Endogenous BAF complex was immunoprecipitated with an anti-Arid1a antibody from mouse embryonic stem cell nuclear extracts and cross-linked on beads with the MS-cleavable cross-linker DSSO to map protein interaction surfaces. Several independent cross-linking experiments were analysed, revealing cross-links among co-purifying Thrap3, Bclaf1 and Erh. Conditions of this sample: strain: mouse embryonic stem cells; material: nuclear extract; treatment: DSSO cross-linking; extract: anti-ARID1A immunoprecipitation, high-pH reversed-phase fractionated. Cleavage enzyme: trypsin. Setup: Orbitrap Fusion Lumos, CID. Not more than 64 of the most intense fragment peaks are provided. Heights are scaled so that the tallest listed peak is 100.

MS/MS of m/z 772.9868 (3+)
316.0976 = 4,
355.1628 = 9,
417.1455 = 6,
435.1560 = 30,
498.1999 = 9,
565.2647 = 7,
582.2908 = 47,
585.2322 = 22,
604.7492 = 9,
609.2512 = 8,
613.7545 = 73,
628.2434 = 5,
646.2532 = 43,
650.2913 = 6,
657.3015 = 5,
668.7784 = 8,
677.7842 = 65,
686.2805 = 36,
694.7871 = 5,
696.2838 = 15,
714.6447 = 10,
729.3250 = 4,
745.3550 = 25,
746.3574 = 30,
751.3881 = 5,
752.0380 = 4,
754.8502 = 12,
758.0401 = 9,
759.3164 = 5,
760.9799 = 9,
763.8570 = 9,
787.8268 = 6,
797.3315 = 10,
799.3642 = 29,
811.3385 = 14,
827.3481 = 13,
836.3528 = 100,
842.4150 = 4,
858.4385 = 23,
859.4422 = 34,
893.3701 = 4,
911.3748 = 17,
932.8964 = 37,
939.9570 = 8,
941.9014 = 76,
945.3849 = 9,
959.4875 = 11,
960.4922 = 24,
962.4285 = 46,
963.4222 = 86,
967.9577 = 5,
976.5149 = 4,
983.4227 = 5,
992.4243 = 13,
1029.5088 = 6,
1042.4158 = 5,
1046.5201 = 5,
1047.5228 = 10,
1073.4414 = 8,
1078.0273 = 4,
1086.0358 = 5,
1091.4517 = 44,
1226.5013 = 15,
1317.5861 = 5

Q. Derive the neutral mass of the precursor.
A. Take the m/z, subtract 1.00728, multiply what remains by 3, and you get 2315.939 Da.

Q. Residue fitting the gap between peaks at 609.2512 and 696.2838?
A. The residue mass of serine (S) is 87.0320, which matches the gap of 87.0326.

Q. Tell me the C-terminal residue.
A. Arginine, written R.

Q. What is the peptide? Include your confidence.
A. N(deam)SMTPNPGYQPSMNTSDMMGR 0.98

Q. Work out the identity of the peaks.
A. 316.0976 b3-H2O, 417.1455 b4-H2O, 435.1560 b4, 604.7492 y11-H2O^2, 609.2512 y5, 613.7545 y11^2, 628.2434 b6-H2O, 646.2532 b6, 657.3015 int. PNPGYQ, 668.7784 y12-H2O^2, 677.7842 y12^2, 696.2838 y6, 759.3164 y13^2, 787.8268 y14^2, 797.3315 y7, 827.3481 y15-H2O^2, 836.3528 y15^2, 893.3701 y16^2, 911.3748 y8, 932.8964 y17-H2O^2, 941.9014 y17^2, 945.3849 b9-H2O, 983.4227 y18-H2O^2, 992.4243 y18^2, 1042.4158 y9, 1073.4414 b10-H2O, 1091.4517 b10, 1226.5013 y11

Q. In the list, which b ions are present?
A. b4, b6 and b10.

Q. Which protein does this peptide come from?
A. AT-rich interactive domain-containing protein 1A (Arid1a, A2BH40), residues 1204 to 1224.